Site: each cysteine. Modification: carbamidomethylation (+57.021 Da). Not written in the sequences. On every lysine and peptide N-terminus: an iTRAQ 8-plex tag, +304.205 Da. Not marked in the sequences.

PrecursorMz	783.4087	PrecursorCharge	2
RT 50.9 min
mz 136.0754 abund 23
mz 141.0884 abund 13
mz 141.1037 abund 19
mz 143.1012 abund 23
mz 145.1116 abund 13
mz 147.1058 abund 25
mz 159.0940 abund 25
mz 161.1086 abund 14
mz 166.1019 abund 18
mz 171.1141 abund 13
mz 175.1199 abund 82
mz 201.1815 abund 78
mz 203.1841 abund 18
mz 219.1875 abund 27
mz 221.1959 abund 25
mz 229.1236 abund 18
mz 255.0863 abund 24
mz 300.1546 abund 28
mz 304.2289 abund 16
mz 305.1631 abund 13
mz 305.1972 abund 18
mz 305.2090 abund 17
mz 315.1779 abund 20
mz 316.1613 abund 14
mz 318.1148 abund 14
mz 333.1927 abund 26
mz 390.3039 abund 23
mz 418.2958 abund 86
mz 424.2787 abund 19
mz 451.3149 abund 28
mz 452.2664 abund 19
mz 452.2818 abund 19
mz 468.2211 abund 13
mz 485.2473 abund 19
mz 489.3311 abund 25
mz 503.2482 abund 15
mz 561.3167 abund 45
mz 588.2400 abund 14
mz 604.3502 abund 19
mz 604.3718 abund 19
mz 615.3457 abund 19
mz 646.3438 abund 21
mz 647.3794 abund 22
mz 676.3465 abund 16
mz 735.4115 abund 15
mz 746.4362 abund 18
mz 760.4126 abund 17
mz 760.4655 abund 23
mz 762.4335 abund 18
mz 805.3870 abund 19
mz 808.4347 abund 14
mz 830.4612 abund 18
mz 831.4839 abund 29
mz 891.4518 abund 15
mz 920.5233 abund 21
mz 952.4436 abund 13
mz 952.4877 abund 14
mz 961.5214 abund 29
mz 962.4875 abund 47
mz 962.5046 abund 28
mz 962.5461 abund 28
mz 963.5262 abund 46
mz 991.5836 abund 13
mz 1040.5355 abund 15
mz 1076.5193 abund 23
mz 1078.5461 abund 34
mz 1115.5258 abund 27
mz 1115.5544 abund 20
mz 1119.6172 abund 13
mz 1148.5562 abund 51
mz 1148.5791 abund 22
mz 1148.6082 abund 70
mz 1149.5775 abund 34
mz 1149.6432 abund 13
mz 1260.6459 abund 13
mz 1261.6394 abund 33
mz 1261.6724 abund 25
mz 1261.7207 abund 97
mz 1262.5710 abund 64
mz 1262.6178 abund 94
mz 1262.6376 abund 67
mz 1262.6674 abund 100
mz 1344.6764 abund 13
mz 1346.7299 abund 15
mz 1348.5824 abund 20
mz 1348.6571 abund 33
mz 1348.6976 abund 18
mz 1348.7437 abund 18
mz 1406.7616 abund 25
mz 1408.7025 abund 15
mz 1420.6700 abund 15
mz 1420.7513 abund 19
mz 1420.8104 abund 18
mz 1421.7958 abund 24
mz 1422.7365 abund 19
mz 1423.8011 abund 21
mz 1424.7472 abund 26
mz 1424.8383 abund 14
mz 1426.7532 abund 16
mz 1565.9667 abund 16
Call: IADFGM(ox)CK, probability 75%
Annotation: 418.30 (b1) | 1148.56 (y7) | 962.49 (y5) | 451.31 (y1) | 1115.53 (b7) | 489.33 (b2) | 390.30 (a1) | 604.35 (b3) | 305.21 (tag ion) | 808.43 (b5)

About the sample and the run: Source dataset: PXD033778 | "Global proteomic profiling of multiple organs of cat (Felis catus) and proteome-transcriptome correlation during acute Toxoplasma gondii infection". Sample: Felis catus. The sample: time: 7 days post-infection. Proteolytic enzyme: trypsin. The instrument was TripleTOF 5600.